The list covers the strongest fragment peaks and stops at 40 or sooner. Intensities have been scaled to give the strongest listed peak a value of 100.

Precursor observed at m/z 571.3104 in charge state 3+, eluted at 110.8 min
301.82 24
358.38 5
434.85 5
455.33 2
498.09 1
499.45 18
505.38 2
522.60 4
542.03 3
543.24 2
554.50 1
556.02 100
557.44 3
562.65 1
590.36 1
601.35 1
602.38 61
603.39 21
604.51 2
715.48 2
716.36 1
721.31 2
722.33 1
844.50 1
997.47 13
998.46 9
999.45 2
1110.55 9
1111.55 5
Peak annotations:
505.38 y(2)+ +K[TMT6plex]E
602.38 y(3)+ +P
301.82 y(3)++
715.48 y(4)+ +I
358.38 y(4)++
844.50 y(5)+ +E
590.36 b(3)+ +[TMT6plex]-SLC[Carbamidomethyl]
721.31 b(4)+ +M
434.85 b(5)++ +F
997.47 b(6)+ +E
499.45 b(6)++
1110.55 b(7)+ +I
556.02 b(7)++
603.39 y(3)+ isotope
716.36 y(4)+ isotope
722.33 b(4)+ isotope
998.46 b(6)+ isotope
1111.55 b(7)+ isotope
Interpretation: [TMT6plex]-SLC[Carbamidomethyl]MFEIPK[TMT6plex]E, confident
Elemental formula: C71[13C]8H128N14[15N]2O21S2 | Calculated mass: 1710.9090 Da | Error: +0.2 ppm | Explained intensity: 92% | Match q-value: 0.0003 | Protein: Mediator of RNA polymerase II transcription subunit 9 (MED9, Q9NWA0) | Protein positions: 137-146 | Protein's organism: Homo sapiens | Residues the ladder does not order: S1-C3, K9-E10

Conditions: This sample is of Homo sapiens origin. Experimental condition: fraction: 18. Digestion enzyme: trypsin. Instrument and fragmentation method: Orbitrap Fusion Lumos, CID. Fragment masses are of low resolution, good to about 0.5 m/z.